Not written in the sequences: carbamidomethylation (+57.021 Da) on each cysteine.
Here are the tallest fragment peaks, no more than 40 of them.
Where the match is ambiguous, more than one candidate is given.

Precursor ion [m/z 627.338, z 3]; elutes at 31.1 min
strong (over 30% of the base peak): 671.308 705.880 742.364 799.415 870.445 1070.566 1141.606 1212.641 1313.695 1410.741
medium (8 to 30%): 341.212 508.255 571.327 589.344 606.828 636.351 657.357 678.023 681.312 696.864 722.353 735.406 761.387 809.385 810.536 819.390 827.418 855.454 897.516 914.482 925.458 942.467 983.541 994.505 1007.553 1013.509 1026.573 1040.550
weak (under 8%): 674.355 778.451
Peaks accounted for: {"y5": 636.351, "y6": 799.415, "y7": 870.445, "y8": 983.541, "y9": 1070.566, "y10": 1141.606, "y11": 1212.641, "y11++": 606.828, "y12": 1313.695, "y12++": 657.357, "y13": 1410.741, "y13++": 705.880, "y15++": 827.418, "y13-H2O++": 696.864, "y14-H2O++": 761.387}
Potential peptides:
1. IINEPTAASLAYGFERK (0.99)
Molecular formula: C85H134N22O26
Theoretical neutral mass: 1878.9840 Da
Matched intensity: 58%
Bond coverage: 10 of 16
Order not fixed by the main ion series: N3-E4, G13-K17

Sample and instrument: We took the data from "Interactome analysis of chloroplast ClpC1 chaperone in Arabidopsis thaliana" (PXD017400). Source organism: Arabidopsis thaliana. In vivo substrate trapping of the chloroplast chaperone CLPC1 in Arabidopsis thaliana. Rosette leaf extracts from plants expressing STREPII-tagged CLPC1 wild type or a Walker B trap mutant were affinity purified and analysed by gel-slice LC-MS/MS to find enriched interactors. Recorded for this sample: material: rosette leaf, StrepTactin affinity eluate. The enzyme used for digestion was trypsin. Spectra from Q Exactive.